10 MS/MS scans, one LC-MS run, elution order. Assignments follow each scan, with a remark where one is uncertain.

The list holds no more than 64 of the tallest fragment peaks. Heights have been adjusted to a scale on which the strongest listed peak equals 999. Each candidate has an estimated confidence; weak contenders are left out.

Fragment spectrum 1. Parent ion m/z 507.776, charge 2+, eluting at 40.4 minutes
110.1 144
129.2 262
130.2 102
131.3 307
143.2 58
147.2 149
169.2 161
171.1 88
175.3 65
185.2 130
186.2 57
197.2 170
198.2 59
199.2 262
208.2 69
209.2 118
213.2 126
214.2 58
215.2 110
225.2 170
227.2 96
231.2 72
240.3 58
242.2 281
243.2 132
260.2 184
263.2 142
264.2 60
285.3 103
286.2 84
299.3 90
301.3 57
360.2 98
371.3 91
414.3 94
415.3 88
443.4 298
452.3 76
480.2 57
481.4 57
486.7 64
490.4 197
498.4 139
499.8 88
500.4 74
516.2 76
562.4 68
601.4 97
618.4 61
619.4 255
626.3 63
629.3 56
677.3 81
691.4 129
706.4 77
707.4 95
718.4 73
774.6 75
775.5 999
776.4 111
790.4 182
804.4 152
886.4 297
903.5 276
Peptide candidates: unassigned
Measured neutral mass: 1013.537 Da

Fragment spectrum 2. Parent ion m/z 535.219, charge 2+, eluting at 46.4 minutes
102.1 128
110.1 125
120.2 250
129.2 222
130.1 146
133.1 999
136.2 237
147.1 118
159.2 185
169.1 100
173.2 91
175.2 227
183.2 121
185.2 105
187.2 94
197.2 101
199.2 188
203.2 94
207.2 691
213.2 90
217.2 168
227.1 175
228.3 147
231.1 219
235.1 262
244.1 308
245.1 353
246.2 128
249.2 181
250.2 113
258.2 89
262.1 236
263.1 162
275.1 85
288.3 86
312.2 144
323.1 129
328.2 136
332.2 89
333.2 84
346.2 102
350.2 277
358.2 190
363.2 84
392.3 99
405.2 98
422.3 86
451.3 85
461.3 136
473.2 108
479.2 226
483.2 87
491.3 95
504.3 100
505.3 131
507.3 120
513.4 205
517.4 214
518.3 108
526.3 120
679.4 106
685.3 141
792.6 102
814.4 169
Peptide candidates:
  SFDELDTEN: almost certain
Molecular formula: C44H64N10O21 | Matched intensity: 38% | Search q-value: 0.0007 | Measured neutral mass: 1068.423 Da | Stretches of unproven order: S1-F2, L5-D6
Assigned peaks: 133.1 -> y1, 262.1 -> y2, 363.2 -> y3, 235.1 -> b2, 350.2 -> b3, 479.2 -> b4, 244.1 -> y2-H2O, 245.1 -> y2-NH3, 217.2 -> b2-H2O, 332.2 -> b3-H2O, 207.2 -> a2, 526.3 -> parent-H2O²⁺, 120.2 -> immonium F

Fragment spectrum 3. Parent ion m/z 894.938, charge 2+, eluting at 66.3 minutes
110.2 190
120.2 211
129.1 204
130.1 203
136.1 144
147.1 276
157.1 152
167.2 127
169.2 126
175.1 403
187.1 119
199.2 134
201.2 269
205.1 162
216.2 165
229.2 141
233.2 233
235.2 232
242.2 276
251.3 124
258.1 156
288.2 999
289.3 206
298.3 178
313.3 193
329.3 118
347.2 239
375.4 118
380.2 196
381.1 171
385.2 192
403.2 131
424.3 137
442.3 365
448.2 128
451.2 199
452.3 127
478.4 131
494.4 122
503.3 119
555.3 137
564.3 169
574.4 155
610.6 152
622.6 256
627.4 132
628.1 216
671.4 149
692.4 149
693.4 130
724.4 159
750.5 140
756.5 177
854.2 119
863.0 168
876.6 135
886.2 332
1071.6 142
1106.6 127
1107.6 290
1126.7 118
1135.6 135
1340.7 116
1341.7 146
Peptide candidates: no confident match
Measured neutral mass: 1787.861 Da

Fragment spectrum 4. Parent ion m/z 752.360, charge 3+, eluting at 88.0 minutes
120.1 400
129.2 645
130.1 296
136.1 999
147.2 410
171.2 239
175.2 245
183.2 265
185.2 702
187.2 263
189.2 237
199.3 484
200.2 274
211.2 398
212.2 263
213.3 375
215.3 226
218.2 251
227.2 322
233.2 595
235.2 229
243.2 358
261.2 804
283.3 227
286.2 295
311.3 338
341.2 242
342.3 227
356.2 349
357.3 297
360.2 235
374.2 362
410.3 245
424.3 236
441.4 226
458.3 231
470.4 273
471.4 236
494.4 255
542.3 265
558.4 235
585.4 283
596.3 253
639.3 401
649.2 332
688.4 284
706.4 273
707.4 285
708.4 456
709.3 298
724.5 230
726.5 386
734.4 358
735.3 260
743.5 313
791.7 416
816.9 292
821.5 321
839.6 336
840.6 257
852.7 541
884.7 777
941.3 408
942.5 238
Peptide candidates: unknown
Measured neutral mass: 2254.058 Da

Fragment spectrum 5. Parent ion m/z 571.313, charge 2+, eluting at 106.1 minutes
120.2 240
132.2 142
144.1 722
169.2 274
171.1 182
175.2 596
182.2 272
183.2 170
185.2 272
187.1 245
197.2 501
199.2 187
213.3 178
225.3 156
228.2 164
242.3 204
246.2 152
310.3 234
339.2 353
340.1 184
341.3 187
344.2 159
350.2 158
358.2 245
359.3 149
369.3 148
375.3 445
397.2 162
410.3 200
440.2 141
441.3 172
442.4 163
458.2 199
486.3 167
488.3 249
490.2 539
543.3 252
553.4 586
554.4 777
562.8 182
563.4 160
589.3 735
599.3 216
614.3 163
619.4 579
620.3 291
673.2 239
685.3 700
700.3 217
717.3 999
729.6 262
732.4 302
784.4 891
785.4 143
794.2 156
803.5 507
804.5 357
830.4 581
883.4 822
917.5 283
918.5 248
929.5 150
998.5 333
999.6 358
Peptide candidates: no peptide assigned
Measured neutral mass: 1140.611 Da

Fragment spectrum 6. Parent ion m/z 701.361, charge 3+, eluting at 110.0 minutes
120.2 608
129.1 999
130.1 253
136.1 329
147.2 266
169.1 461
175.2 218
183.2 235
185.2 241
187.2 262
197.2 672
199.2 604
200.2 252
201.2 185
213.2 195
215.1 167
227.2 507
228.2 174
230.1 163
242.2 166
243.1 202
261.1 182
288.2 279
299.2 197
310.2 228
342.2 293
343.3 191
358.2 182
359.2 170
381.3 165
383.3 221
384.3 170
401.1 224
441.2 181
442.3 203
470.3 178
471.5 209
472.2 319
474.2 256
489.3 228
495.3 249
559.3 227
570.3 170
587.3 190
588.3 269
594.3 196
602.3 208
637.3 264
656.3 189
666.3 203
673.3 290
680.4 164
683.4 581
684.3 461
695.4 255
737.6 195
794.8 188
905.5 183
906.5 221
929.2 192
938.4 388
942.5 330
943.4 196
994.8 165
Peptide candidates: none found
Measured neutral mass: 2101.061 Da

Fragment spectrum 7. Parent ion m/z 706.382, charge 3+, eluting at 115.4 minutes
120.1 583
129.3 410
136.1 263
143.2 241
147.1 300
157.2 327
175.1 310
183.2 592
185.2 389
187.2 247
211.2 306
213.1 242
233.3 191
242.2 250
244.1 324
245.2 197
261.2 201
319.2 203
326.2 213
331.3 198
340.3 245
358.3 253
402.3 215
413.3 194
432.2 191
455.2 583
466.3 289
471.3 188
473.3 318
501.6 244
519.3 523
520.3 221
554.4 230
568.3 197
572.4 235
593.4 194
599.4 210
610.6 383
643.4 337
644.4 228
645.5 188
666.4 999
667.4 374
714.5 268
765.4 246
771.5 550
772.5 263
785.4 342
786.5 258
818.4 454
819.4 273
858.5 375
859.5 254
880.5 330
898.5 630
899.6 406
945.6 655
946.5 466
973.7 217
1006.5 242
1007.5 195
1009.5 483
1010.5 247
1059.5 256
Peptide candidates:
  LM(+15.99)EEEGILAGISSGAAVAAALK: highly likely
Molecular formula: C91H157N23O32S | Matched intensity: 36% | Measured neutral mass: 2116.124 Da | Stretches of unproven order: L1-M2, E5-I7, L8-G10, V17-A18, A20-L21
Assigned peaks: 147.1 -> y1, 331.3 -> y3, 402.3 -> y4, 572.4 -> y6, 643.4 -> y7, 714.5 -> y8, 771.5 -> y9, 858.5 -> y10, 945.6 -> y11, 261.2 -> b2, 519.3 -> b4, 818.4 -> b7, 1059.5 -> b10, 242.2 -> y2-H2O, 455.2 -> y5-H2O, 554.4 -> y6-H2O, 473.3 -> y5 or y11²⁺, 520.3 -> b4 isotope, 772.5 -> y9 isotope, 819.4 -> b7 isotope, 859.5 -> y10 isotope, 946.5 -> y11 isotope

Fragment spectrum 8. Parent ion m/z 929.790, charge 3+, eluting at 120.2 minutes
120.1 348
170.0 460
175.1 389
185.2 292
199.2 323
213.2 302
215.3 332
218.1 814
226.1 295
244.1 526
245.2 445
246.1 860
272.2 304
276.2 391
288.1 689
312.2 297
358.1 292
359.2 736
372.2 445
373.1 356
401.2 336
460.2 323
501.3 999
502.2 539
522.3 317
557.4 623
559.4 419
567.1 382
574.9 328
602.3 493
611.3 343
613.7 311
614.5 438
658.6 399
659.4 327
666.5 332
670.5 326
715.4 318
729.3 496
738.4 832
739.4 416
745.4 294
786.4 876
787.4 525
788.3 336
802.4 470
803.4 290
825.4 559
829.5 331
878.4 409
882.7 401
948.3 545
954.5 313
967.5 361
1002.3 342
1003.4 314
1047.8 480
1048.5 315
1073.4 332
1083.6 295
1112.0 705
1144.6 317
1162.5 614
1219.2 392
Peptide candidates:
  FSSYLVTGQRPGTDDDFGEATIAAIR: about even
  DVNNLRLIQLGDNC(+57.02)AGMQVSTSEPR: less likely
The evidence is split between these peptides.
Measured neutral mass: 2786.348 Da
Assigned peaks under the best match: 175.1 -> y1, 288.1 -> y2, 359.2 -> y3, 715.4 -> y7, 358.1 -> y7²⁺, 825.4 -> y16²⁺, 967.5 -> y18²⁺, 120.1 -> immonium F

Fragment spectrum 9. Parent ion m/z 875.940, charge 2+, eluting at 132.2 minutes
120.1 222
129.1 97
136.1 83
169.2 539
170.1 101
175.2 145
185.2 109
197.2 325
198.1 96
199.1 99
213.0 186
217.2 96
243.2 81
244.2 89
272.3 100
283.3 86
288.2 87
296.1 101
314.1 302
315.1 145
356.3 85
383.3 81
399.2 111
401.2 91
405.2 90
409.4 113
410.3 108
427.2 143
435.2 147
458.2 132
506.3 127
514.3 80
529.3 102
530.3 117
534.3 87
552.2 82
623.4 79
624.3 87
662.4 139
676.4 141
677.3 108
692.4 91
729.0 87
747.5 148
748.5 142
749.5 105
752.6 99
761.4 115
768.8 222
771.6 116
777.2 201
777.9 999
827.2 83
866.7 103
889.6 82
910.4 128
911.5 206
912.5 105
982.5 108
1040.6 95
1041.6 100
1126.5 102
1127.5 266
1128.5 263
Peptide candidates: unidentified
Measured neutral mass: 1749.865 Da

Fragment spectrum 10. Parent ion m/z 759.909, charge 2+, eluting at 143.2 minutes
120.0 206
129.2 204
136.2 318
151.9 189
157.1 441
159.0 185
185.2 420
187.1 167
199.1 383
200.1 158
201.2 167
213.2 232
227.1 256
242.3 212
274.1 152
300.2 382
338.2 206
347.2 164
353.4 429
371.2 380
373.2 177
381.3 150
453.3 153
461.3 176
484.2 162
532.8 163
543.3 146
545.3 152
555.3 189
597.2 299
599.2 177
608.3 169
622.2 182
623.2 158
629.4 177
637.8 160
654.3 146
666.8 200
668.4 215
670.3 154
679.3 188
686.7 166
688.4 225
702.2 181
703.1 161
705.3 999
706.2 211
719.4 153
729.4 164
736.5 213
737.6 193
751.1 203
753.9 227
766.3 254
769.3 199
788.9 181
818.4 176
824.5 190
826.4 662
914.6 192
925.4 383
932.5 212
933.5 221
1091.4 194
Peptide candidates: not identified
Measured neutral mass: 1517.803 Da

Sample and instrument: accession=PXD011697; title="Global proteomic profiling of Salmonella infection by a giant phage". The sample material stems from Salmonella phage SPN3US. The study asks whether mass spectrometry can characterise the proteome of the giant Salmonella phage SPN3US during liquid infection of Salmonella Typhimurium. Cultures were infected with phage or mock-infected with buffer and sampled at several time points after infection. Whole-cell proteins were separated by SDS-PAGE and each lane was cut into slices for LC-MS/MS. The sample: material: cells; medium: M9CA medium with glucose. The protease used was trypsin. What were the spectra measured on? Orbitrap Fusion Lumos. MS2 resolution: low (0.5 m/z tolerance).